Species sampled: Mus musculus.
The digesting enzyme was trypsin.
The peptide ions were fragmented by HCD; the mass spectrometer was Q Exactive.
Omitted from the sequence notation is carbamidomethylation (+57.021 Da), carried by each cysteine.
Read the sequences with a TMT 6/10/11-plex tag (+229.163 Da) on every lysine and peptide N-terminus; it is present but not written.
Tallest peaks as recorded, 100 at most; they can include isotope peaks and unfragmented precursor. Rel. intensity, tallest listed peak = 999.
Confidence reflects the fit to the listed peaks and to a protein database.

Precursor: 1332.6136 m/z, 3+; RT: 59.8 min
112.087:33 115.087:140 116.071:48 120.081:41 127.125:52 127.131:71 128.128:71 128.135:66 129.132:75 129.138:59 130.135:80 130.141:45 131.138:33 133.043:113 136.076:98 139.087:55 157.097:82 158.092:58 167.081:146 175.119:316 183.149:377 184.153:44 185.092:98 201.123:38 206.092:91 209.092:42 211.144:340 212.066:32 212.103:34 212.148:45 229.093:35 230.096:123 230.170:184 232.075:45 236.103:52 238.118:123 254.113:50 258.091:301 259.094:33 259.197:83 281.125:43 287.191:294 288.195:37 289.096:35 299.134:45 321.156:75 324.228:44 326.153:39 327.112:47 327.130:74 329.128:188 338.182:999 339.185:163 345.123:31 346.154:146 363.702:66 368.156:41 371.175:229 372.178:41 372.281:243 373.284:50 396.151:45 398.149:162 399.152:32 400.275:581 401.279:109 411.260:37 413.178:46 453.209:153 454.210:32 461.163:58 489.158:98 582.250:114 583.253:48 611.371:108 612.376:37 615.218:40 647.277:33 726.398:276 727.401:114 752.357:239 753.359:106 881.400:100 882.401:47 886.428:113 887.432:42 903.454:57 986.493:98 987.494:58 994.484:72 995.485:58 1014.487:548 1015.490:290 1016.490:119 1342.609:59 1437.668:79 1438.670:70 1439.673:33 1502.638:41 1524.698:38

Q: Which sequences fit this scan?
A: GLPNDCQPCACPLISPSNNFSPSCVLEGLEDYR (99%)

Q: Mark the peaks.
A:
112.087: imm(R-17)
120.081: imm(F)
127.125: reporter
127.131: reporter
128.128: reporter
128.135: reporter
129.132: reporter
129.138: reporter
130.135: reporter
130.141: reporter
131.138: reporter
133.043: imm(C(cam))
136.076: imm(Y)
157.097: int. SP-28
158.092: y(1)-17
167.081: int. SP-18
175.119: y(1)
183.149: int. LP-28
184.153: int. LP-28 iso1
185.092: int. SP
201.123: int. IS
211.144: int. LP
212.103: int. PN
212.148: int. LP iso1
229.093: int. NN
230.096: int. PC-28
230.170: tag ion
232.075: int. CA
258.091: int. PC
259.094: int. PC iso1
259.197: a(1)
281.125: int. PSN-18
287.191: b(1)
288.195: b(1) iso1
289.096: int. CQ
299.134: int. PSN
321.156: y(2)-17
324.228: int. PLI
327.112: int. PSC-18
327.130: int. PND
329.128: int. PCA
338.182: y(2)
339.185: y(2) iso1
345.123: int. PSC
371.175: int. CPL
372.178: int. CPL iso1
372.281: a(2)
373.284: a(2) iso1
400.275: b(2)
401.279: b(2) iso1
411.260: int. PLIS
413.178: int. PSNN
453.209: y(3)
454.210: y(3) iso1
489.158: int. PCAC
582.250: y(4)
583.253: y(4) iso1
611.371: b(4)
612.376: b(4) iso1
615.218: int. PNDCQ
647.277: int. PSNNFS
726.398: b(5)
727.401: b(5) iso1
752.357: y(6)
753.359: y(6) iso1
881.400: y(7)
882.401: y(7) iso1
886.428: b(6)
887.432: b(6) iso1
986.493: a(7)
987.494: a(7) iso1
994.484: y(8)
995.485: y(8) iso1
1014.487: b(7)
1015.490: b(7) iso1
1016.490: b(7) iso2
1342.609: b(10)
1437.668: y(12)
1438.670: y(12) iso1
1439.673: y(12) iso2
1502.638: b(11)
1524.698: y(13)

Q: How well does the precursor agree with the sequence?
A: Calc. m/z 1332.6126, error +0.7 ppm.

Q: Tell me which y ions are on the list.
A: y1, y2, y3, y4, y6, y7, y8, y12 and y13.

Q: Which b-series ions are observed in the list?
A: b1, b2, b4, b5, b6, b7, b10 and b11.